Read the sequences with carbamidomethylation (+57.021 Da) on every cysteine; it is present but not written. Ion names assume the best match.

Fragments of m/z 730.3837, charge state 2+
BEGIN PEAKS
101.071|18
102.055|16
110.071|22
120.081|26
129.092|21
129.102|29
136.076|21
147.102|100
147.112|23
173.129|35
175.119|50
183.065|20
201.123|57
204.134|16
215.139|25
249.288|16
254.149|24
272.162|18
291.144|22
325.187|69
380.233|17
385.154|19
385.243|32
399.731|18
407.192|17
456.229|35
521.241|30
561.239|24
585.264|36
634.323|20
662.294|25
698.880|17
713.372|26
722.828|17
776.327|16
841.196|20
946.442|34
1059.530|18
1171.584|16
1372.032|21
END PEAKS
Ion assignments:
imm(E)	102.055
a2	173.129
y1	175.119
b2	201.123
internal-VTLA	385.243
y5	662.294
y8	946.442
y9	1059.530
Proposed peptides:
1) SIVTLAVNTPECR [99%]
Chemical formula: C61H106N18O21S | Theoretical neutral mass: 1458.7501 Da | Precursor error: +1.9 ppm | Matched intensity: 25% | Cleavages seen: 5 of 12 | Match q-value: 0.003

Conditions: In terms of species, the sample is from Chlamydomonas reinhardtii. Experimental condition: strain: 21gr (CC-1690, mt+); genotype: wild type; material: cilia. Digestion was done with trypsin. The measurements used Q Exactive HF as the mass spectrometer and HCD for fragmentation.